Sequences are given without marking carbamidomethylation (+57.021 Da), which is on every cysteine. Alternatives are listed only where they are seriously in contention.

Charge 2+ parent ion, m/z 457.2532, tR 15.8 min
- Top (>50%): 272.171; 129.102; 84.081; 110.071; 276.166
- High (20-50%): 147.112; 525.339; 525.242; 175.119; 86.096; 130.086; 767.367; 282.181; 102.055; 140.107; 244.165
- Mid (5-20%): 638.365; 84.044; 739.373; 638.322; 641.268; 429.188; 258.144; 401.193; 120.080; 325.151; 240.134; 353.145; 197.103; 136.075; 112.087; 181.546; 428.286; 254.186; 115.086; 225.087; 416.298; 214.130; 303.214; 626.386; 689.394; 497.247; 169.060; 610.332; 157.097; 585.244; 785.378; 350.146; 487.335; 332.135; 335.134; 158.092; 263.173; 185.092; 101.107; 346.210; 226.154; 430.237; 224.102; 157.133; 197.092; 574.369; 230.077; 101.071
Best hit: EGTTPK(prop)PK (90%)
Chemical formula: C40H68N10O14; Calculated mass: 912.4916 Da; Error: +0.2 ppm; Matched intensity: 33%; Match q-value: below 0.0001; Protein match: Large ribosomal subunit protein eL37 (RPL37, P61927); Position in protein: 80-87; Observed mass: 912.492 Da; Stretches of unproven order: E1-T3
Identified fragments: 147.112 (y1), 244.165 (y2), 428.286 (y3), 525.339 (y4), 263.173 (y4++), 626.386 (y5), 129.102 (y1-H2O), 130.086 (y1-NH3), 226.154 (y2-H2O), 169.060 (b2-H2O), 102.055 (a1), 84.044 (E-H2O immonium), 84.081 (K-NH3 immonium), 101.107 (K immonium)

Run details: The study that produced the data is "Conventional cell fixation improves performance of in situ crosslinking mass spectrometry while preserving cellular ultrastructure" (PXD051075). Organisms in this study: Escherichia coli and Homo sapiens. Conditions of this sample: strain: A549; material: cells; treatment: no fixation; dose: 1 mM labeling reagent; time: 30 min labeling; medium: Ham's F-12K with 10% FBS. Digested with trypsin. Which instrument and fragmentation? Orbitrap Eclipse and HCD.